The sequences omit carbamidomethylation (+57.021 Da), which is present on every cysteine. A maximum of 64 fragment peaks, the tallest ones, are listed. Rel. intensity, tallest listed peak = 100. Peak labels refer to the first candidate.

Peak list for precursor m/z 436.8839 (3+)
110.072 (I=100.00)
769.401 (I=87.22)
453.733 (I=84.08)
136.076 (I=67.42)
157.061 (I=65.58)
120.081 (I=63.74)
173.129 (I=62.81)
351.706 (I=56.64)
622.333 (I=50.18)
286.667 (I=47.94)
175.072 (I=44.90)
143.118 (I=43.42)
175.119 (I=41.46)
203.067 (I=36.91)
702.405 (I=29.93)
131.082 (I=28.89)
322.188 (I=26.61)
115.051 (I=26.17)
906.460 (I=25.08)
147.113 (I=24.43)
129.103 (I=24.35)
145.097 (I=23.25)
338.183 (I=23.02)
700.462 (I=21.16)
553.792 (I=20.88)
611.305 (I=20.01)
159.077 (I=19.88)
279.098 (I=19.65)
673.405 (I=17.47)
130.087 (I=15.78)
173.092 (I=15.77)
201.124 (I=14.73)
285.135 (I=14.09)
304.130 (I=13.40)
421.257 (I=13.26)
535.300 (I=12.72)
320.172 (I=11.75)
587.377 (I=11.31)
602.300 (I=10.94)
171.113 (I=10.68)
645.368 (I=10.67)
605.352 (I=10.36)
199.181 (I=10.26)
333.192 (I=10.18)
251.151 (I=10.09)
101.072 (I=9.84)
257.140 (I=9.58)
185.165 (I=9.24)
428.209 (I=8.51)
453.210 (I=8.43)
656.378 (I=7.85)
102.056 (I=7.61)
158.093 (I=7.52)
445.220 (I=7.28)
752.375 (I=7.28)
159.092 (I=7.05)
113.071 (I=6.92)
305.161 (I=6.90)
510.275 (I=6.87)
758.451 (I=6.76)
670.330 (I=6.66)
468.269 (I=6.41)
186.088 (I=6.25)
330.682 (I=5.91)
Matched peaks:
- 175.119: y_1
- 322.188: y_2
- 421.257: y_3
- 535.300: y_4
- 622.333: y_5
- 769.401: y_6
- 906.460: y_7
- 453.733: y_7(2+)
- 510.275: y_8(2+)
- 553.792: y_9(2+)
- 611.305: y_10(2+)
- 203.067: b_2
- 158.093: y_1-17
- 305.161: y_2-17
- 752.375: y_6-17
- 445.220: y_7-17(2+)
- 602.300: y_10-18(2+)
- 175.072: a_2
- 173.129: int SL-28
- 201.124: int SL
- 251.151: int LH
- 257.140: int HF-28
- 285.135: int HF
- 320.172: int SLH-18
- 338.183: int SLH
- 453.210: int DSLH
- 110.072: H immonium
- 120.081: F immonium
Match: SDSLHFSNVFR, 99%
Modified residues: none | Elemental formula: C58H85N17O18 | Theoretical neutral mass: 1307.6258 Da | Explained intensity: 54% | Protein's organism: Homo sapiens | Residues the ladder does not order: none

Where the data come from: The sample derives from Homo sapiens. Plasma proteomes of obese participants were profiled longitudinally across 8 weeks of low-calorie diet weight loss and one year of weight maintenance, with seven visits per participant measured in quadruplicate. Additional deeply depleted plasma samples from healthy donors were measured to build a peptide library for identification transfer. The sample: material: blood plasma; clinical group: obesity; extract: undepleted plasma digest. These are HCD spectra.